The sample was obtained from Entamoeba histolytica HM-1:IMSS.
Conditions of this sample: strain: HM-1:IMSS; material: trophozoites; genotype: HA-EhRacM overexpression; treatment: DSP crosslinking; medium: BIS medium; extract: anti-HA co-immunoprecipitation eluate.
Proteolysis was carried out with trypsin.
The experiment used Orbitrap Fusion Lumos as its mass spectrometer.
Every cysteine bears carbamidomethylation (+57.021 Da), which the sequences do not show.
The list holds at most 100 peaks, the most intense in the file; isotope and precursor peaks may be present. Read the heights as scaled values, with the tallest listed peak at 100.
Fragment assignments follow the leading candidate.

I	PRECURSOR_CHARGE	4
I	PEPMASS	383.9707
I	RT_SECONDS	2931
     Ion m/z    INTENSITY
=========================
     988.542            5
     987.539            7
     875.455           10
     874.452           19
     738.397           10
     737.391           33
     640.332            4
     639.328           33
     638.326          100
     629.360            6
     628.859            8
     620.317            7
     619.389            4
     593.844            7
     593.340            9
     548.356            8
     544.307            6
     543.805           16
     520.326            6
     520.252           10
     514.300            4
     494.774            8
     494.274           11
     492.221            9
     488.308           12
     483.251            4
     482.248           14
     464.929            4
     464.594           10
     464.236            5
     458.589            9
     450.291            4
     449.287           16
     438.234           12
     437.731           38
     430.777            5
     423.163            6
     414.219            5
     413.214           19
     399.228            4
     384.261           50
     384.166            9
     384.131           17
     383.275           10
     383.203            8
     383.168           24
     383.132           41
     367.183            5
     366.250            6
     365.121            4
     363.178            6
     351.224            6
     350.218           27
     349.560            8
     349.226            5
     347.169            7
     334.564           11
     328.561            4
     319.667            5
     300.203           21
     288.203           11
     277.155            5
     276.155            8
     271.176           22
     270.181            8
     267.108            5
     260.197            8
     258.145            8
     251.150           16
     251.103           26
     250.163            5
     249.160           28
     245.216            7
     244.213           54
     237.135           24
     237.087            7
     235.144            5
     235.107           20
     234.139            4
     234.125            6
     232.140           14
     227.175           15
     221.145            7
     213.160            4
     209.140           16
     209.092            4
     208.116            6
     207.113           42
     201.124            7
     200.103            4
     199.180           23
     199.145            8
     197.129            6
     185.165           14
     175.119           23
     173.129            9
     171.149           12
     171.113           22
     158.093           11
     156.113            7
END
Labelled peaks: 276.155 y2 +EK, 413.214 y3 +H, 207.113 y3^2+, 638.326 y5 +PQ, 319.667 y5^2+, 737.391 y6 +V, 874.452 y7 +H, 437.731 y7^2+, 987.539 y8 +I, 494.274 y8^2+, 543.805 y9^2+ +V, 593.340 y10^2+ +V, 628.859 y11^2+ +A, 277.155 b2 +IY, 258.145 y2-H2O, 620.317 y5-H2O, 249.160 a2, 270.181 internal AVV, 350.218 internal VIH, 363.178 internal PQH, 449.287 internal VVIH, 492.221 internal PQHE, 250.163 a2 M+1, 351.224 internal VIH M+1, 414.219 y3 M+1, 438.234 y7^2+ M+1, 450.291 internal VVIH M+1, 494.774 y8^2+ M+1, 544.307 y9^2+ M+1, 593.844 y10^2+ M+1, 629.360 y11^2+ M+1, 639.328 y5 M+1, 640.332 y5 M+2, 738.397 y6 M+1, 875.455 y7 M+1, 988.542 y8 M+1
Likeliest peptide: IYAVVIHVPQHEK - high
Elemental formula: C72H113N19O18
Precursor mass error: +1.7 ppm
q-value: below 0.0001
Source protein: CXXC-rich protein (EHI_111990, C4M7I1)
Organism: Entamoeba histolytica
Residues the ladder does not order: I1-Y2, P9-Q10, E12-K13